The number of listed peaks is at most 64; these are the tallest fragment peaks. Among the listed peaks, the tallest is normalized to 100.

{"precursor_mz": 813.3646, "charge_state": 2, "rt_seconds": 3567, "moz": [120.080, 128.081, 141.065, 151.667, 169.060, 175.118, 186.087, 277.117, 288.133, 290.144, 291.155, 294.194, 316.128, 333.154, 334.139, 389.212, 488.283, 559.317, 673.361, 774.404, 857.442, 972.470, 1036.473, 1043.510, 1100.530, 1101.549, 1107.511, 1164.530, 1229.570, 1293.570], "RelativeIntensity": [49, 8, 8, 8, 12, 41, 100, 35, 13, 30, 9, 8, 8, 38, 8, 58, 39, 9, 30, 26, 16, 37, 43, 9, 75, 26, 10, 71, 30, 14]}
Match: ANFEGADM[Oxidation]TNAVVDR
How sure: confident, 99%
Matched intensity: 91%; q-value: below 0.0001; Protein match: Thylakoid lumenal 17.4 kDa protein, chloroplastic (CHLRE_09g404000v5, A0A2K3DCL9); Protein positions: 134-148; Neutral mass: 1624.715 Da; Residues whose order the peaks leave open: A1-N2, D7-M8
Fragment matches:
Imm-F 120.08
b2-NH3 169.06
y1 175.12
b2 186.09
internal-FE 277.12
y2 290.14
b3-NH3 316.13
b3 333.15
internal-FEG 334.14
y3 389.21
y4 488.28
y5 559.32
y6 673.36
y7 774.40
y8-CH4SO 857.44
y9-CH4SO 972.47
y9 1036.47
y10-CH4SO 1043.51
y11-CH4SO 1100.53
y10 1107.51
y11 1164.53
y12-CH4SO 1229.57
y12 1293.57

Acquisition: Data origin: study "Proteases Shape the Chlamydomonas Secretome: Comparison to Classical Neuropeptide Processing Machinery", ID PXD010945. Organism: Chlamydomonas reinhardtii. Sample details: material: soluble secretome of mating gametes; extract: SDS-PAGE gel slice, tryptic digest. The peptides result from digestion with trypsin. The instrument in this experiment was Orbitrap Fusion.